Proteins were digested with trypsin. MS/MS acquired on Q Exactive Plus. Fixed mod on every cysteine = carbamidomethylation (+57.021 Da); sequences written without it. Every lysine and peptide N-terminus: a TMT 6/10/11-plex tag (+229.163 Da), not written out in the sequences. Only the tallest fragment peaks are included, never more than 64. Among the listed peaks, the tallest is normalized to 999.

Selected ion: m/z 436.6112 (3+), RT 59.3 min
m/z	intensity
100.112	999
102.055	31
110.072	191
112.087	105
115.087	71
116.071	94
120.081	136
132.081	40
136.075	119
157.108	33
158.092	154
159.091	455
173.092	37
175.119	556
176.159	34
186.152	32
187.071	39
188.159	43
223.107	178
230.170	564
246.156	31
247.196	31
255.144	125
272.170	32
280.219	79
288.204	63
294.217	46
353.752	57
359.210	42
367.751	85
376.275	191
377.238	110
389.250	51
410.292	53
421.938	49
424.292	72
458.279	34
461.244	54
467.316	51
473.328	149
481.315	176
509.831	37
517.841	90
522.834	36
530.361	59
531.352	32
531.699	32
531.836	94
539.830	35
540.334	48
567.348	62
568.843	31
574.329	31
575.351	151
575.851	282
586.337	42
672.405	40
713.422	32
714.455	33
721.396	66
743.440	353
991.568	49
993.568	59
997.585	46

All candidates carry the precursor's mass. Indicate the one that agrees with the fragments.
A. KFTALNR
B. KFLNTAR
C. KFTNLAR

B
Ion matches (b and y): 6 for A, 11 for B and 8 for C.

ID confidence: 0.99
Explained peaks: immonium R-NH3 at 112.087; immonium F at 120.081; y_1-H2O at 157.108; y_1-NH3 at 158.092; y_1 at 175.119; cleaved tag at 230.170; y_2 at 246.156; b_1++ at 294.217; b_2++ at 367.751; b_3++ at 424.292; y_4 at 461.244; b_4++ at 481.315; b_5-H2O++ at 522.834; b_5++ at 531.836; b_6++ at 567.348; y_5 at 574.329; y_6 at 721.396